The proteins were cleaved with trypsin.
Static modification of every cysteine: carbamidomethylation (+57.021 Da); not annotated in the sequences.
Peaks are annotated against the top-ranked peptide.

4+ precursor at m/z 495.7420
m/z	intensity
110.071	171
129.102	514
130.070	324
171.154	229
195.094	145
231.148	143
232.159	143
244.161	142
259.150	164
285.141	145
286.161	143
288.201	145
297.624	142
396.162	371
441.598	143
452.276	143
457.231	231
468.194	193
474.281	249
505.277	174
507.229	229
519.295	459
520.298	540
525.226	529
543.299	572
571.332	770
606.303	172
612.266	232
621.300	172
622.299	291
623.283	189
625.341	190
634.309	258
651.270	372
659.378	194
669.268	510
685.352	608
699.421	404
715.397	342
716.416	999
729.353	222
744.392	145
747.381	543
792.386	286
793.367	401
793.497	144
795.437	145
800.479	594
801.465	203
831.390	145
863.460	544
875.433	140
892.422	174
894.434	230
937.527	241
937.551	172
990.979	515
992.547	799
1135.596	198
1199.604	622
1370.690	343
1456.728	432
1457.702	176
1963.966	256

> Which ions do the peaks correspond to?
mz,ion
571.332,y4
800.479,y6
525.226,b5
669.268,b7
699.421,y5
651.270,b7-H2O
474.281,y3
937.527,y7
612.266,b6
894.434,b16-H2O^2
468.194,b4
110.071,immonium H
195.094,b2
288.201,y2
286.161,y4^2
297.624,b6-H2O^2

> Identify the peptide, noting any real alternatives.
HGSWGSGLNM(+15.99)HTKPWIR - strong

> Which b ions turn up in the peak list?
b2, b4, b5, b6 and b7.